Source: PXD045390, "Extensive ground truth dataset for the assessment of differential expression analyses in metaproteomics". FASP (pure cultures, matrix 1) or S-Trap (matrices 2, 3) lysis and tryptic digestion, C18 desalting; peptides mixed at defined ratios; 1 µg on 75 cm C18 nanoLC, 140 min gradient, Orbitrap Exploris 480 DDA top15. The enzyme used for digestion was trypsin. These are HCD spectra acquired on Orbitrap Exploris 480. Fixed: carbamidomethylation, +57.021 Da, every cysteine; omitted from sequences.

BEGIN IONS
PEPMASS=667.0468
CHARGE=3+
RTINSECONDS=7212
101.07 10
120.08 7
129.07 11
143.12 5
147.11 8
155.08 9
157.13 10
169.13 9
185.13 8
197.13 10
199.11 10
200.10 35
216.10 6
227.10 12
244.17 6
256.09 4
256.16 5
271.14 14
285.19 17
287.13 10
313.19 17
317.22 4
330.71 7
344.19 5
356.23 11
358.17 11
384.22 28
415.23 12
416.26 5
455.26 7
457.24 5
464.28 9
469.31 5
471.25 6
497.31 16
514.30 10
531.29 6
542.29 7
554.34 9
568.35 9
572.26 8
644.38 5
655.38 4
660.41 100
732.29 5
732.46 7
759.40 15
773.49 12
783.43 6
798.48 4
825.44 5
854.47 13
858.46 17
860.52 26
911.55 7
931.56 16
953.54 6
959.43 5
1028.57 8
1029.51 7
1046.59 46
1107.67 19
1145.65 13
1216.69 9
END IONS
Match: GAAIAIASQAVDASIPVFAVK
Estimated confidence: almost certain
Also possible: none
PTMs: none
Elemental formula: C91H151N23O27
Monoisotopic mass: 1998.1150 Da
Precursor error: +1.8 ppm
Matched intensity: 72%
Bonds covered: 17 of 20
Observed mass: 1998.119 Da
Assigned peaks:
m/z 101.07: a2
m/z 120.08: Imm-F
m/z 129.07: b2
m/z 147.11: y1
m/z 157.13: int. AI-28
m/z 169.13: int. PV-28
m/z 185.13: int. AI
m/z 197.13: int. PV
m/z 200.10: b3
m/z 216.10: int. SQ
m/z 256.16: int. AAI
m/z 285.19: a4
m/z 287.13: int. ASQ
m/z 313.19: b4
m/z 317.22: y3
m/z 330.71: y6(2+)
m/z 344.19: int. PVF
m/z 356.23: a5
m/z 358.17: int. ASQA
m/z 384.22: b5
m/z 415.23: int. PVFA
m/z 464.28: y4
m/z 469.31: a6
m/z 497.31: b6
m/z 514.30: int. PVFAV
m/z 568.35: b7
m/z 655.38: b8
m/z 660.41: y6
m/z 773.49: y7
m/z 783.43: b9
m/z 854.47: b10
m/z 860.52: y8
m/z 931.56: y9
m/z 953.54: b11
m/z 1028.57: y10-18
m/z 1046.59: y10
m/z 1145.65: y11
m/z 1216.69: y12